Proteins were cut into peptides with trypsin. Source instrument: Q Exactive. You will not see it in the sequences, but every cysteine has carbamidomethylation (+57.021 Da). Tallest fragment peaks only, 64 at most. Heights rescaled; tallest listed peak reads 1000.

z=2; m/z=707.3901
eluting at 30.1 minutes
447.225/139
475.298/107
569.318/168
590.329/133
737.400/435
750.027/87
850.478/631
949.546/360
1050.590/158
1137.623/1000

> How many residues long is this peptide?
Residues: 12.

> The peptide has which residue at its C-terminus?
Lysine, K.

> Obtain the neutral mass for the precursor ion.
It comes to 1412.766 Da, via (m/z − 1.00728) × 2.

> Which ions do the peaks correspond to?
447.225	b4-H2O
475.298	y4
569.318	y10^2
590.329	y5
737.400	y6
850.478	y7
949.546	y8
1050.590	y9
1137.623	y10

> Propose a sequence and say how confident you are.
  YLSTVLFDATRK - high, 99%

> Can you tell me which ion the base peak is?
For m/z 1137.623, the assignment is y10: the last 10 residues (STVLFDATRK), charge 1+.